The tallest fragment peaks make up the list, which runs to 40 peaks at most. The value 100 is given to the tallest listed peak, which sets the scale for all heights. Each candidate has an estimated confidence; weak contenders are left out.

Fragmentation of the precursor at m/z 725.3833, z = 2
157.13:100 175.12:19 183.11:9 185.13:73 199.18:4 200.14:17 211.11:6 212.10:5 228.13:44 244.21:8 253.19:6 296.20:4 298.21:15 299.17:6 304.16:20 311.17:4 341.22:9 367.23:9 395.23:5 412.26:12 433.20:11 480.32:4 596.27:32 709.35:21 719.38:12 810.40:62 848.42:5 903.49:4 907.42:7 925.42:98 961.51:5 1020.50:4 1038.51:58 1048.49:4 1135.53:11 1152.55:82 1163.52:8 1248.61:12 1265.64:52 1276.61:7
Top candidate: AILNLDTLYEER
Assignment confidence: 0.99
Chemical formula: C64H104N16O22
Theoretical neutral mass: 1448.7511 Da
Share of listed intensity explained: 88%
Bond coverage: 10 of 11
Species: Entamoeba histolytica
Observed mass: 1448.752 Da
Matched peaks:
mz,ion
157.13,a2
175.12,y1
185.13,b2
200.14,int(LN-28)
228.13,int(LN)
298.21,b3
304.16,y2
341.22,int(ILN)
395.23,b4-17
412.26,b4
433.20,y3
596.27,y4
709.35,y5
810.40,y6
907.42,y7-18
925.42,y7
1020.50,y8-18
1038.51,y8
1135.53,y9-17
1152.55,y9
1248.61,y10-17
1265.64,y10
Looks chimeric with: KVYGDNIIPNVIEPSFGVGR, 3+, precursor 725.39. Ions: y7 719.38, y8 848.42, b8 903.49, y9 961.51

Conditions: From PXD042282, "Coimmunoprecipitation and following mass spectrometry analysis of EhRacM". The sample was obtained from Entamoeba histolytica HM-1:IMSS. Experimental condition: strain: HM-1:IMSS; material: trophozoites; genotype: HA-EhRacM overexpression; treatment: DSP crosslinking; medium: BIS medium; extract: anti-HA co-immunoprecipitation eluate. Proteins were cut into peptides with trypsin. Recorded on Orbitrap Fusion Lumos.